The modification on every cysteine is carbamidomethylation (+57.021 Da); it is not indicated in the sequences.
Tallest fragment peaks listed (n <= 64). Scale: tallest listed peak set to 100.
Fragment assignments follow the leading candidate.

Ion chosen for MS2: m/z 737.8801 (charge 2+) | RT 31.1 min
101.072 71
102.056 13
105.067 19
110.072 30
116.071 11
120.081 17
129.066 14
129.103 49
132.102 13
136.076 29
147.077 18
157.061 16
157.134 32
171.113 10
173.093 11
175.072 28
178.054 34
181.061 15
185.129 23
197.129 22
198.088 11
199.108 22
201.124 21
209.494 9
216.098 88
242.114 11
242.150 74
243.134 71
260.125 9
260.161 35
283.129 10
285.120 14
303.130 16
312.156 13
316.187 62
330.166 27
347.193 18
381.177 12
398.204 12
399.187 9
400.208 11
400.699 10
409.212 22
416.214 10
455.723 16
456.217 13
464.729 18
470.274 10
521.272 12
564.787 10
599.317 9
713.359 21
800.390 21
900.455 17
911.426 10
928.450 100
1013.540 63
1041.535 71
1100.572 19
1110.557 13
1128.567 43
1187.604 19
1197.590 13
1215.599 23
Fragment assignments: y1 +L (132.102), y2 +Q (260.161), y3 +S (347.193), b2 +AL (185.129), b4 +ER (470.274), b5 +E (599.317), b6 +N (713.359), b7 +S (800.390), b7^2+ (400.699), b8 +Q (928.450), b8^2+ (464.729), b9 +L (1041.535), b9^2+ (521.272), b10 +S (1128.567), b10^2+ (564.787), b11 +S (1215.599), y2-H2O (242.150), y2-NH3 (243.134), y3-NH3 (330.166), y4-H2O (416.214), b8-NH3 (911.426), b8-H2O^2+ (455.723), b8-NH3^2+ (456.217), b10-H2O (1110.557), b11-H2O (1197.590), a2 (157.134), a8 (900.455), a9 (1013.540), a10 (1100.572), a11 (1187.604), int(SS-CO) (147.077), int(SS-H2O) (157.061), int(SS) (175.072), int(SQ-H2O) (198.088), int(LS) (201.124), int(SQ) (216.098), int(SSQ-H2O) (285.120), int(SSQ) (303.130), imm. Q (101.072), imm. E (102.056)
Best match: ALERENSQLSSQL - very high
Modified residues: none | Elemental formula: C60H103N19O24 | Monoisotopic mass: 1473.7423 Da | Bond coverage: 10 of 12 | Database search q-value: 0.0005 | Source protein: Uncharacterized protein (BOX15_Mlig010720g2, A0A267EM05) | Species: Macrostomum lignano | Precursor neutral mass: 1473.746 Da | Termini: one end was not made by the enzyme | Order not shown by the fragments: A1-L2, E3-R4

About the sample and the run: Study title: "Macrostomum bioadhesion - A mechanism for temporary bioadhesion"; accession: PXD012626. The sample was obtained from Macrostomum lignano. Experimental condition: strain: DV1; material: tail tissue; extract: deglycosylated. The digestion used Lys-N. The measurements used Q Exactive as the mass spectrometer and HCD for fragmentation.